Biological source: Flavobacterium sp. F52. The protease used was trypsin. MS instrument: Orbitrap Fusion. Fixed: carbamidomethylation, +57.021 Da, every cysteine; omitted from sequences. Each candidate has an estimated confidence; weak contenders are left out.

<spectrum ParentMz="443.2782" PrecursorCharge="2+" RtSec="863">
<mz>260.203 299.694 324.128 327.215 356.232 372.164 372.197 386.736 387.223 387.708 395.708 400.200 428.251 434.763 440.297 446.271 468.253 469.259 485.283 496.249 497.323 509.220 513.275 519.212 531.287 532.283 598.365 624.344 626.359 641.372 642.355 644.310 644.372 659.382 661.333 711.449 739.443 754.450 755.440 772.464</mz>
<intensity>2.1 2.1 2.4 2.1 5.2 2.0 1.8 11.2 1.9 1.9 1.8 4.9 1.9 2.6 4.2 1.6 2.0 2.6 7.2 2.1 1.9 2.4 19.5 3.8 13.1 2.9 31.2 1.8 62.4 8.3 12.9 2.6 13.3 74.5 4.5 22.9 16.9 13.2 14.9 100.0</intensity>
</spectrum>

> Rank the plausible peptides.
1. ILGRGELK, 99%

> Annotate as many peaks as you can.
- 327.215: LGR internal
- 386.736: y7^2+
- 428.251: y4-18
- 434.763: prec-17^2+
- 440.297: b4
- 497.323: b5
- 598.365: a6
- 626.359: b6
- 641.372: y6-18
- 642.355: y6-17
- 659.382: y6
- 711.449: a7
- 739.443: b7
- 754.450: y7-18
- 755.440: y7-17
- 772.464: y7

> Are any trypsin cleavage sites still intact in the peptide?
1 missed: after R4.

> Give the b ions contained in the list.
b4, b5, b6 and b7.

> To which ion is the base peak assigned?
The peak at m/z 772.464 is assigned to y7, which represents the last 7 residues (LGRGELK), charge 1+.